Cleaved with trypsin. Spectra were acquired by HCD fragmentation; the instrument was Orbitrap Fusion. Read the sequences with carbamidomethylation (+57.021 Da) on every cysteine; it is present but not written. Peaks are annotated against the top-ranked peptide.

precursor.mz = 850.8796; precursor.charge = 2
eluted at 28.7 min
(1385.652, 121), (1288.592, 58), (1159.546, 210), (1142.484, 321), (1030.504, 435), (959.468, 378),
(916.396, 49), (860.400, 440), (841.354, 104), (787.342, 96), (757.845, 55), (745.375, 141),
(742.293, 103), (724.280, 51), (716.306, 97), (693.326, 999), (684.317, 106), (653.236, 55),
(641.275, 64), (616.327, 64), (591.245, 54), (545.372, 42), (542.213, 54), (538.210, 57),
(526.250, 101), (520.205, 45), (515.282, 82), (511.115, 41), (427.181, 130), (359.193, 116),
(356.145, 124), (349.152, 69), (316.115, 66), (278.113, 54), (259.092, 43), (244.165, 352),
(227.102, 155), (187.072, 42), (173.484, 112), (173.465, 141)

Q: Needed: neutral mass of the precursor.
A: From (m/z − 1.00728) × 2 we get 1699.745 Da.

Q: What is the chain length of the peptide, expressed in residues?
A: 16 amino acid residues.

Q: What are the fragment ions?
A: b(2) at 187.07, int(EP) at 227.10, y(2) at 244.17, int(EE) at 259.09, b(3) at 316.12, int(EPE) at 356.15, y(3) at 359.19, int(PEEA) at 427.18, y(5) at 515.28, int(PEEAV) at 526.25, b(5) at 542.21, y(6) at 616.33, int(PEEAVD) at 641.28, b(6)-H2O at 653.24, y(13)-H2O^2 at 684.32, y(13)^2 at 693.33, b(7)-H2O at 724.28, b(7) at 742.29, y(7) at 745.38, y(14)^2 at 757.85, b(8) at 841.35, y(8) at 860.40, y(9) at 959.47, y(10) at 1030.50, y(11) at 1159.55, y(12) at 1288.59, y(13) at 1385.65

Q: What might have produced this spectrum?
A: ADEPEEAVDETGVDPK (prob. 0.99)

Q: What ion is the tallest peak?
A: That's y(13)^2 at m/z 693.326, in other words the last 13 residues (PEEAVDETGVDPK), charge 2+.

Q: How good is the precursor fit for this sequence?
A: Error +1.3 ppm vs. calculated m/z 850.8785.

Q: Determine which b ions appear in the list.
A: b2, b3, b5, b7 and b8.

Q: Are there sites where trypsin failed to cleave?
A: Missed cleavages: none.